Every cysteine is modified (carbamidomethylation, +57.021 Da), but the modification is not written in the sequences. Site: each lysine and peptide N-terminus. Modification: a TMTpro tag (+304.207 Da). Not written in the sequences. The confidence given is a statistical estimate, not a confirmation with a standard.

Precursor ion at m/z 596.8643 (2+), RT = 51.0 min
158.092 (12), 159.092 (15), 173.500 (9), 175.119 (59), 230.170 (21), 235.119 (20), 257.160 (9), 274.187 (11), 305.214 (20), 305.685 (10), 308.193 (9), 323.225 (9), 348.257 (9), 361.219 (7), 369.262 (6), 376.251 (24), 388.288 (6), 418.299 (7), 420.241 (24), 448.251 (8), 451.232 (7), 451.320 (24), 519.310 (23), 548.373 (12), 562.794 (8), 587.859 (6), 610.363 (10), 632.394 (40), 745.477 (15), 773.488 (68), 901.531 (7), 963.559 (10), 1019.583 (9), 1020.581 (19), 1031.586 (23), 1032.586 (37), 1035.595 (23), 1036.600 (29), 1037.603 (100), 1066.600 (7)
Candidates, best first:
1. DVLLSSVR - 99%
Mods: only the fixed ones; Chemical formula: C46[13C]7H94N12[15N]2O16; Matched intensity: 40%; From protein: Phosducin-like protein 3 (Pdcl3, Q4KLJ8); Taxon: Rattus norvegicus; Observed mass: 1191.714 Da
Assigned peaks:
158.092 12 y1-17
159.092 15 ?
173.500 9 ?
175.119 59 y1
230.170 21 ?
235.119 20 ?
257.160 9 y2-17
274.187 11 y2
305.214 20 whole tag
305.685 10 ?
308.193 9 ?
323.225 9 ?
348.257 9 ?
361.219 7 y3
369.262 6 ?
376.251 24 ?
388.288 6 ?
418.299 7 ?
420.241 24 b1
448.251 8 y4
451.232 7 ?
451.320 24 ?
519.310 23 b2
548.373 12 ?
562.794 8 ?
587.859 6 precursor-18(2+)
610.363 10 ?
632.394 40 b3
745.477 15 b4
773.488 68 y7
901.531 7 b6-18
963.559 10 ?
1019.583 9 ?
1020.581 19 ?
1031.586 23 ?
1032.586 37 ?
1035.595 23 ?
1036.600 29 ?
1037.603 100 ?
1066.600 7 ?

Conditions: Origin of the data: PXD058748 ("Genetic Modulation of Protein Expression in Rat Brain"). The sample comes from Rattus norvegicus. Sample conditions: material: whole brain. Digestion was done with trypsin. The peptide ions were fragmented by HCD; the mass spectrometer was Orbitrap Fusion.